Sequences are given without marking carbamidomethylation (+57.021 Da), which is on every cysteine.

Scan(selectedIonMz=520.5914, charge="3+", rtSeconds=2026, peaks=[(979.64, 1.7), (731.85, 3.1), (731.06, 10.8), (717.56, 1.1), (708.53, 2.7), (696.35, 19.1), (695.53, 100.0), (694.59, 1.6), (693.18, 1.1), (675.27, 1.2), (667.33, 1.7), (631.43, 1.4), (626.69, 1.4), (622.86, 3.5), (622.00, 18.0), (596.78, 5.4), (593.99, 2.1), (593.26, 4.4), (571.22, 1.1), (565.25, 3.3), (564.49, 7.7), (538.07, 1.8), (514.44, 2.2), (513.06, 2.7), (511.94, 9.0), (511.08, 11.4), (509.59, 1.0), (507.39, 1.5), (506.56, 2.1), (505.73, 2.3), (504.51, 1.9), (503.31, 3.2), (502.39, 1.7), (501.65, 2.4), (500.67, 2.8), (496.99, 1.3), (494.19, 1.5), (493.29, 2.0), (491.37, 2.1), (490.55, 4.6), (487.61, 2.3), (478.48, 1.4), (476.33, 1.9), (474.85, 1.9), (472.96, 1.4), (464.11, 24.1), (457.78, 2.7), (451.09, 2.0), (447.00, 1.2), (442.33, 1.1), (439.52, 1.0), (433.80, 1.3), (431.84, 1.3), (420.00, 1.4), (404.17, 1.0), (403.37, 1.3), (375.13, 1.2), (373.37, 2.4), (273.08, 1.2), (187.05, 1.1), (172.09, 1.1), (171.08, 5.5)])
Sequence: VAFDFNDQLHPTR
How sure: secure
Competing matches: nothing close
PTMs: none
Calculated monoisotopic mass: 1558.7528 Da
Precursor error: -0.3 ppm
Explained intensity: 55%
Cleavages seen: 5 of 12
Protein: Enoyl-CoA hydratase/isomerase domain-containing protein (Tb11.01.1910, Q383R4)
Location: 99-111
Species: Trypanosoma brucei
Observed mass: 1558.752 Da
Stretches of unproven order: F5-H10, P11-R13
Ions assigned: 171.08 b2, 373.37 y3, 464.11 y11+++, 487.61 y12+++, 564.49 y9++, 622.00 y10++, 695.53 y11++, 731.06 y12++

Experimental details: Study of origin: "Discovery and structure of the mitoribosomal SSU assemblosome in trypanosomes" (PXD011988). The analysed material came from Trypanosoma brucei brucei TREU927. Experimental condition: strain: TREU927; material: affinity-purified mitoribosomal small subunit assembly intermediate. The digestion used trypsin. Spectrometer: LTQ Orbitrap Elite. Fragment m/z values are accurate only to about 0.5.